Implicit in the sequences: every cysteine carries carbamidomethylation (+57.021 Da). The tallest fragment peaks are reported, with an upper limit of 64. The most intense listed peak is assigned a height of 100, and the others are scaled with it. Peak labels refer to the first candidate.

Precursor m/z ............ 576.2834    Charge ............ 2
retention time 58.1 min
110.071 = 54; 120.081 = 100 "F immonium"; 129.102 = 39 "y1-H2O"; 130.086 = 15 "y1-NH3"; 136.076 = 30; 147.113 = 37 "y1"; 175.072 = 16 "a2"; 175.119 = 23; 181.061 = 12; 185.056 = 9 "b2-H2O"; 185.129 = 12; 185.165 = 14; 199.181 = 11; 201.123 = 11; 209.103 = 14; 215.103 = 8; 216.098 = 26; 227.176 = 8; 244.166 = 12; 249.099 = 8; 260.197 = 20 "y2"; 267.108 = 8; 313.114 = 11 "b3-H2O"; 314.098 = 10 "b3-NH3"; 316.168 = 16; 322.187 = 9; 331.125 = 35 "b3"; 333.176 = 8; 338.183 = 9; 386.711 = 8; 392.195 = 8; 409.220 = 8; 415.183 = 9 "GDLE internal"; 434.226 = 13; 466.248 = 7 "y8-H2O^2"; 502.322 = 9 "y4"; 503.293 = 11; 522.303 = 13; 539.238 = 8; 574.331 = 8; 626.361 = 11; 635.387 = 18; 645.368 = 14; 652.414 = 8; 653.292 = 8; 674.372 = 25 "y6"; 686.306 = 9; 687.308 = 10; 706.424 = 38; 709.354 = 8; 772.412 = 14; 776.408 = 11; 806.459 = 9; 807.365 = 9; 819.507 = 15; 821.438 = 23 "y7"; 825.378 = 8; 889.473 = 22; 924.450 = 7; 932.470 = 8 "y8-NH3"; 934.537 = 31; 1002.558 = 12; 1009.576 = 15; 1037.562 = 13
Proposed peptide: DSQFGDLEIK - very high
Modifications: none | Elemental formula: C50H78N12O19 | Share of listed intensity explained: 36% | Cleavages seen: 5 of 9 | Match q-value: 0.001 | Observed mass: 1150.552 Da | Residues the ladder does not order: D1-Q3, G5-D6, L7-E8

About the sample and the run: The digesting enzyme was trypsin. Peptides were fragmented with HCD and the spectra were recorded on Orbitrap Exploris 480.